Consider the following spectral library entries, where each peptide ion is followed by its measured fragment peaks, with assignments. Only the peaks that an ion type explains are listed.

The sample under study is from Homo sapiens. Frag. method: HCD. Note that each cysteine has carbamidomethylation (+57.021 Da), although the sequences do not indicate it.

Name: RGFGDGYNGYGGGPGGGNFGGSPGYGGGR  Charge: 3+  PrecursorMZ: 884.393
120.083   5.9 immonium F, 136.078   33.7 immonium Y, 155.083   4.9 int(GP),
175.121   6.6 y1, 232.143   15.3 y2, 269.129   6.5 int(GGGP),
332.168   13.4 y7++, 346.187   33.1 y4, 533.251   14.9 b5,
663.332   100.0 y7, 697.326   56.8 y16++, 750.368   12.1 y8,
753.340   10.8 b7, 754.840   14.2 b17-H2O++, 807.380   44.2 y9,
864.409   94.1 y10, 867.382   14.6 b8, 924.409   37.7 b9,
1011.469   16.2 y11, 1087.466   33.3 b10, 1116.499   11.4 a11,
1144.488   17.1 b11, 1182.540   40.0 y13, 1184.481   17.2 b12-NH3,
1201.520   35.0 b12, 1258.543   69.6 b13
Posterior probability: 99%